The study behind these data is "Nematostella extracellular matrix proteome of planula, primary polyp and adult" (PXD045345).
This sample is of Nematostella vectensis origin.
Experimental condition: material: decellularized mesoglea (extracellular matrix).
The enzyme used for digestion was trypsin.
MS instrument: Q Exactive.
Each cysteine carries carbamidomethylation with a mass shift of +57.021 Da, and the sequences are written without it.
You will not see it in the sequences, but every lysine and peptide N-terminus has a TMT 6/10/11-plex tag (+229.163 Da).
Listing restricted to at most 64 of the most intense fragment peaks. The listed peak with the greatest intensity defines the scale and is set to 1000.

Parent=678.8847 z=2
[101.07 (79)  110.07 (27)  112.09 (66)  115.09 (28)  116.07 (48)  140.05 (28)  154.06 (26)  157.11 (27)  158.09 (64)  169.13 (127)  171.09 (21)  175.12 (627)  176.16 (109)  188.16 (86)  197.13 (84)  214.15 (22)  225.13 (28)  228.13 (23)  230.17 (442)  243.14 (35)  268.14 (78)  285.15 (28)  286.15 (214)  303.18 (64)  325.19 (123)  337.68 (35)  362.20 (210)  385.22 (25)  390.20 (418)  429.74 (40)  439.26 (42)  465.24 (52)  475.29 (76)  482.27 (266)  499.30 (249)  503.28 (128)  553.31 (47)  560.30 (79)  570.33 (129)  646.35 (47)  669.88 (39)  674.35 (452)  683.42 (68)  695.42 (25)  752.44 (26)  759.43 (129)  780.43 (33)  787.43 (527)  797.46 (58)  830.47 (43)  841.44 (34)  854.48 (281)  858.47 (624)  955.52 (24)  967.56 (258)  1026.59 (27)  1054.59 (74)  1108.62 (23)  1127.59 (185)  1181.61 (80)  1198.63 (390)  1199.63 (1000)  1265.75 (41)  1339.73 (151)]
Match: CLGNLAPVQR (prob. 0.99)
Modified residues: only the fixed ones
Molecular formula: C55[13C]4H102N17[15N]O16S
Error: +0.1 ppm
Intensity explained: 71%
Bond coverage: 9 of 9
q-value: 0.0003
Observed mass: 1355.755 Da
Residues whose order the peaks leave open: none
Peak annotations: 175.12 is y1; 303.18 is y2; 499.30 is y4; 570.33 is y5; 683.42 is y6; 797.46 is y7; 854.48 is y8; 967.56 is y9; 390.20 is b1; 503.28 is b2; 560.30 is b3; 674.35 is b4; 787.43 is b5; 858.47 is b6; 955.52 is b7; 1054.59 is b8; 157.11 is y1-H2O; 158.09 is y1-NH3; 286.15 is y2-NH3; 385.22 is y3-NH3; 482.27 is y4-NH3; 553.31 is y5-NH3; 780.43 is y7-NH3; 841.44 is b6-NH3; 362.20 is a1; 475.29 is a2; 646.35 is a4; 759.43 is a5; 830.47 is a6; 1026.59 is a8; 669.88 is prec-H2O++; 169.13 is int PV-CO; 197.13 is int PV; 228.13 is int NL; 285.15 is int LGN; 325.19 is int PVQ; 101.07 is imm. Q; 112.09 is imm. R-NH3; 230.17 is tag ion